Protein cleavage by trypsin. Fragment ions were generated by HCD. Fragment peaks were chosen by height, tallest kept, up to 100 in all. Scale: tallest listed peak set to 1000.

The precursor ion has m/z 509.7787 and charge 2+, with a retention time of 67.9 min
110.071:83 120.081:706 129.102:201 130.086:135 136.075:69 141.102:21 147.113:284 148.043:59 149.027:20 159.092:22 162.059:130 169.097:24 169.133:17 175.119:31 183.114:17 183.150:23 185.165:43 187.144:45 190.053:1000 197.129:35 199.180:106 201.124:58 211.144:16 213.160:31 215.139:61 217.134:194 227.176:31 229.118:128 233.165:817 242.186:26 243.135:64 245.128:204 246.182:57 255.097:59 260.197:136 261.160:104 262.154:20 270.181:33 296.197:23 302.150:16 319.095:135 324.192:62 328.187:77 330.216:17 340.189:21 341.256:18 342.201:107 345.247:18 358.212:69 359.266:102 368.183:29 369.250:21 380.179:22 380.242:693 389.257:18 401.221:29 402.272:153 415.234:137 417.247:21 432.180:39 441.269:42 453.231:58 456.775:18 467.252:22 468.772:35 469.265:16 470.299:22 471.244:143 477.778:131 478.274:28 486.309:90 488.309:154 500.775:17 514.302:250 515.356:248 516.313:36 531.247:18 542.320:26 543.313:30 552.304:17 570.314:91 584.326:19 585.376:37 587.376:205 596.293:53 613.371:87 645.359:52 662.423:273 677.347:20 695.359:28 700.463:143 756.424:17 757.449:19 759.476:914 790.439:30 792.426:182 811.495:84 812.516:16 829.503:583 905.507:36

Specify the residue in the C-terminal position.
Residue: lysine (K).

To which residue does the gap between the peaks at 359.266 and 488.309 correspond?
For a gap of 129.043, the match is glutamate (E), with residue mass 129.043.

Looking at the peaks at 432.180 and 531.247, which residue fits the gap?
A gap of 99.067 fits valine (V), residue mass 99.068.

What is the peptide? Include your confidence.
#1 [Acetyl]-M[Oxidation]ELVEVLK - confident

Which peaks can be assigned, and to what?
147.113: y1
260.197: y2
359.266: y3
488.309: y4
587.376: y5
700.463: y6
829.503: y7
190.053: b1
319.095: b2
432.180: b3
531.247: b4
129.102: y1-H2O
130.086: y1-NH3
242.186: y2-H2O
341.256: y3-H2O
470.299: y4-H2O
811.495: y7-H2O
255.097: b2-CH4SO
368.183: b3-CH4SO
467.252: b4-CH4SO
596.293: b5-CH4SO
695.359: b6-CH4SO
162.059: a1
477.778: precursor-CH4SO^2
500.775: precursor-H2O^2
324.192: internal-ELV-H2O
328.187: internal-VEV
342.201: internal-ELV
441.269: internal-LVEV
471.244: internal-ELVE

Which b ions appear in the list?
b1, b2, b3 and b4.

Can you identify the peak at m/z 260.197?
m/z 260.197 is identified as y2, representing the last 2 residues (LK), charge 1+.